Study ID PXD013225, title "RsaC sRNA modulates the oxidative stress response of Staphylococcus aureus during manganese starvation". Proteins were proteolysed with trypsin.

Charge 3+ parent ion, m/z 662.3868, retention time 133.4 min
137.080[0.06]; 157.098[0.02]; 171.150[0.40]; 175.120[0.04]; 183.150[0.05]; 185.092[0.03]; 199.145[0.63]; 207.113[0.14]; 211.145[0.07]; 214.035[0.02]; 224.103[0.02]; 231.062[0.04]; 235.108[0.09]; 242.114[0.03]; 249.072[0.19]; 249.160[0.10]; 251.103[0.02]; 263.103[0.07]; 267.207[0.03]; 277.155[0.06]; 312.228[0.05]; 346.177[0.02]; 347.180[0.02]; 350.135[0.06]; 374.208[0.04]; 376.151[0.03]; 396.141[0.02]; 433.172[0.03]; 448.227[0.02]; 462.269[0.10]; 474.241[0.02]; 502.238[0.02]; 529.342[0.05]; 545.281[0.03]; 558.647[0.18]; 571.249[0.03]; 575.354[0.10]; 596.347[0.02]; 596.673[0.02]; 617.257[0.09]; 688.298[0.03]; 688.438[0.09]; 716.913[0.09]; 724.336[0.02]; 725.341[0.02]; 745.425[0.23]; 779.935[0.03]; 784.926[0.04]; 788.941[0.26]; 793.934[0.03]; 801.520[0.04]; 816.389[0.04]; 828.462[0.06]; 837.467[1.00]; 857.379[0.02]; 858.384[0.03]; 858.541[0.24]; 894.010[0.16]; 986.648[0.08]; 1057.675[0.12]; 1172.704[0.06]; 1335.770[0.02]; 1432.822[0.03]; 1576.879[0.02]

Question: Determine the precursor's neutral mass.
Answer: The neutral mass is 1984.139 Da, from (m/z − 1.00728) × 3.

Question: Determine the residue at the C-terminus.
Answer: Arginine, R.

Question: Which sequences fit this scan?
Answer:
1. VVIPSGPYDAKGLLISSIR | 99%

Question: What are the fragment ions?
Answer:
157.098,int. PS-CO
171.150,a2
175.120,y1
183.150,int. IP-CO
185.092,int. PS
199.145,b2
211.145,int. IP
224.103,int. PSG-H2O
242.114,int. PSG
312.228,b3
350.135,int. YDA
376.151,int. PYD
433.172,int. GPYD
462.269,y4
529.342,y10++
558.647,y16+++
575.354,y5
596.347,y17+++
617.257,int. PSGPYD
688.438,y6
716.913,y13++
745.425,y14++
779.935,y15-H2O++
788.941,y15++
801.520,y7
828.462,y16-H2O++
837.467,y16++
858.541,y8
894.010,y17++
986.648,y9
1057.675,y10
1172.704,y11
1335.770,y12
1432.822,y13
1576.879,y15